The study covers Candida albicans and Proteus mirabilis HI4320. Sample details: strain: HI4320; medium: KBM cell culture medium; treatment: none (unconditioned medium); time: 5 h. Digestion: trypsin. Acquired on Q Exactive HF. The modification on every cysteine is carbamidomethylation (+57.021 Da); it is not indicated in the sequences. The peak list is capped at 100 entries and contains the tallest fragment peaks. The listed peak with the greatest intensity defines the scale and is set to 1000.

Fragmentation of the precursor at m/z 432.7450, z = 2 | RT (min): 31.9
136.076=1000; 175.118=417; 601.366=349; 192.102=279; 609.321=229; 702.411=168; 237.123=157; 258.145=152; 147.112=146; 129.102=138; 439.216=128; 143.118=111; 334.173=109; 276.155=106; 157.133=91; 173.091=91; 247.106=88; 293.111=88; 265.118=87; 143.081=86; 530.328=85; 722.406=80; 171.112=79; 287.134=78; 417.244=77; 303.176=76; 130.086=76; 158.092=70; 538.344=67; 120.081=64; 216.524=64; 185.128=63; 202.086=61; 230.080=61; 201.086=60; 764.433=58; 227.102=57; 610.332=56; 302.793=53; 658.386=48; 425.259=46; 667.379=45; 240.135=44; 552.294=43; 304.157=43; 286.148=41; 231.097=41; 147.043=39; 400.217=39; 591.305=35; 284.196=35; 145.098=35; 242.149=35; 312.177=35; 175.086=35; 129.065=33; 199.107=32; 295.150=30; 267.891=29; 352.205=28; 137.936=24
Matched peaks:
ion	m/z
y1-H2O	129.102
y1-NH3	130.086
Y immonium	136.076
b2	143.081
y1	147.112
internal AIG	242.149
y2-H2O	258.145
y2	276.155
internal IGL	284.196
internal GLY	334.173
y3	439.216
y5-H2O	591.305
y5	609.321
y6	722.406
Ranked matches:
  AAIGLYEK, probability 99%
Modified residues: none
Formula: C40H65N9O12
Calculated mass: 863.4753 Da
Cleavages seen: 5 of 7
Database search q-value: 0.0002
From protein: Acetyltransferase (PMI3461, B4F2M8)
Position in protein: 136-143
Organism: Proteus mirabilis
Residues whose order the peaks leave open: G4-L5
Another precursor seems to contribute: YTALIER (2+), giving y1 175.118, b2 265.118, y3 417.244, y4 530.328, y5 601.366, y6 702.411